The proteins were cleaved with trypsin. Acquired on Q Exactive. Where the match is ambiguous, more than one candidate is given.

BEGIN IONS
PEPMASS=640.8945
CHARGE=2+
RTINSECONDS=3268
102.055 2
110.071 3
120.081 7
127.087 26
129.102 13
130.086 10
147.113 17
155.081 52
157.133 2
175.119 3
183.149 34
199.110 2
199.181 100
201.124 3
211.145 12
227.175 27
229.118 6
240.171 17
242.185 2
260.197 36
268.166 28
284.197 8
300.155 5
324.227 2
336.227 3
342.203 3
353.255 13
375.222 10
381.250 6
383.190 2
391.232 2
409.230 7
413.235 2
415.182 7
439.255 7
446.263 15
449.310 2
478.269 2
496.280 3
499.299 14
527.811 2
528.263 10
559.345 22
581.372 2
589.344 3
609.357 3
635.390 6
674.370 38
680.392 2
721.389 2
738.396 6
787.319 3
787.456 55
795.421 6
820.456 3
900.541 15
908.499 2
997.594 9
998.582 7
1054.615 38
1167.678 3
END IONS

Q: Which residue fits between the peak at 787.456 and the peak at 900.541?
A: Gap: 113.085 | Match: leucine or isoleucine (L/I) | Residue mass: 113.084

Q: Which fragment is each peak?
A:
127.087 → int GP-CO
129.102 → y(1)-H2O
130.086 → y(1)-NH3
147.113 → y(1)
155.081 → int GP
183.149 → int PI-CO
199.181 → a(2)
201.124 → int ID-CO
211.145 → int PI
227.175 → b(2)
229.118 → int ID
242.185 → y(2)-H2O
260.197 → y(2)
268.166 → int LGP
284.197 → b(3)
300.155 → int DLA
324.227 → int PII
342.203 → int IID
353.255 → a(4)
375.222 → y(3)
381.250 → b(4)
415.182 → int DLAD
439.255 → int PIID
446.263 → y(4)
499.299 → y(9)++
527.811 → y(10)++
559.345 → y(5)
674.370 → y(6)
787.456 → y(7)
900.541 → y(8)
997.594 → y(9)
1054.615 → y(10)

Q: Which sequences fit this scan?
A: LLGPIIDLADLK
Chance of being right: 99%

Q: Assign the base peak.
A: For m/z 199.181, the assignment is a(2): the first 2 residues (LL), charge 1+, minus CO.

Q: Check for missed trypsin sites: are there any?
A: No.

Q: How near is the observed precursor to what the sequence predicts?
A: That is an error of -0.5 ppm, since the calculated m/z is 640.8948.

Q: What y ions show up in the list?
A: y1, y2, y3, y4, y5, y6, y7, y8, y9 and y10.